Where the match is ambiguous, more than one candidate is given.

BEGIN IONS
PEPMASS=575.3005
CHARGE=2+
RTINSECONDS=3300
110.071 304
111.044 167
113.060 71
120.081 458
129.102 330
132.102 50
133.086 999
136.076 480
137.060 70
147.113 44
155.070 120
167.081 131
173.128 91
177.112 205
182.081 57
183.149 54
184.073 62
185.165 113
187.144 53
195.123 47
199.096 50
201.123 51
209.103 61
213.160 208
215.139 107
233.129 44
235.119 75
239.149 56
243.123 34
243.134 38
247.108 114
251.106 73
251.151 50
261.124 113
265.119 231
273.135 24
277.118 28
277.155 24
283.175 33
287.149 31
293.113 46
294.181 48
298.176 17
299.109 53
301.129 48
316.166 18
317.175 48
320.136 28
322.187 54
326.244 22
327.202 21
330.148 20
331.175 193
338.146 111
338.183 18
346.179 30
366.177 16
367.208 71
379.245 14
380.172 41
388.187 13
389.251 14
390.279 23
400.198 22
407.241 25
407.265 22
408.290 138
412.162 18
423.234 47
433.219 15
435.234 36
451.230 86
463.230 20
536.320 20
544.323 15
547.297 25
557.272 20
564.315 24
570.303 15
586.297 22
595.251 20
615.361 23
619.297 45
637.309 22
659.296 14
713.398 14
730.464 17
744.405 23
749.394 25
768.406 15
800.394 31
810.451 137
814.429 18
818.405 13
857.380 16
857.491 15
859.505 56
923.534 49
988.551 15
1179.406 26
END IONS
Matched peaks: imm H 110.071, imm F 120.081, imm Y 136.076, a2 265.119, y2-NH3 277.155, b2 293.113, y2 294.181, EAH-H2O internal 320.136, AHL internal 322.187, EAH internal 338.146, HLK internal 379.245, b3-H2O 388.187, y3 407.265, LEAH internal 451.230, y4 544.323, y5 615.361, y6 744.405, y7 857.491
Ranking:
  EYLEAHLKF (firm)
PTMs: none | Matched intensity: 27% | Source protein: Ubiquitin carboxyl-terminal hydrolase 24 (USP24, Q9UPU5) | Species: Homo sapiens | Precursor neutral mass: 1148.586 Da | Stretches of unproven order: E1-Y2, K8-F9

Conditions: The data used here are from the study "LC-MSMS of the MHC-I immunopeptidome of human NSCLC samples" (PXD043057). The material is from Homo sapiens. Sample conditions: material: lung tumor tissue; clinical group: non-small cell lung carcinoma; extract: MHC class I immunoprecipitation (W6/32), eluted peptides. Digestion protocol: none (no protease). Acquisition was done on orbitrap.